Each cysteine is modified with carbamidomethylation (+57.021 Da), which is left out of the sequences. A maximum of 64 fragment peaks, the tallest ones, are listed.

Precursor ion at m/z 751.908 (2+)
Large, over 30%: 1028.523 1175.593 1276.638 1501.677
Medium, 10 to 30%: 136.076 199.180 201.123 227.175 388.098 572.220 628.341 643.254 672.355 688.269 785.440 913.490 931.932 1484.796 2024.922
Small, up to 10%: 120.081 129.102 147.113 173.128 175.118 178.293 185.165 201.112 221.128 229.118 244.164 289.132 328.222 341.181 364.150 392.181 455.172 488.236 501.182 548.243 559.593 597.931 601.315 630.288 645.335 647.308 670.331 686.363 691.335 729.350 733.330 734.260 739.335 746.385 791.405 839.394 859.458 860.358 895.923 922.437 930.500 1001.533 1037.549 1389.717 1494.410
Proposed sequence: ILTFDQLALES[Formyl]PK
Estimated confidence: 90%
Modifications: formylation on S11
Elemental formula: C69H111N15O22
Explained intensity: 45%
Backbone bonds with an ion: 11 of 12
Protein match: Large ribosomal subunit protein eL18 (Rpl18, P35980)
Taxon: Mus musculus
Measured neutral mass: 1501.801 Da
Residues the ladder does not order: E10-S11
Ions assigned: 147.113: y1+, 244.164: y2+, 488.236: y4+, 601.315: y5+, 672.355: y6+, 785.440: y7+, 913.490: y8+, 1028.523: y9+, 1175.593: y10+, 1276.638: y11+, 1389.717: y12+, 227.175: b2+, 328.222: b3+, 129.102: y1-H2O+, 341.181: y3-H2O+, 686.363: y12-H2O++, 199.180: a2+, 364.150: internal-TFD, 120.081: Imm-F

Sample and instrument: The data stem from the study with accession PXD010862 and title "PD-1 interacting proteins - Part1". Source organism: Mus musculus. Conditions of this sample: material: CD4+ effector T cells; extract: Strep-Tactin affinity purification of PD-1 complexes. Proteins were cut into peptides with trypsin. Measurements were performed with Orbitrap Fusion Lumos as the instrument. The software merged each recognised isotope cluster into one peak at charge 1.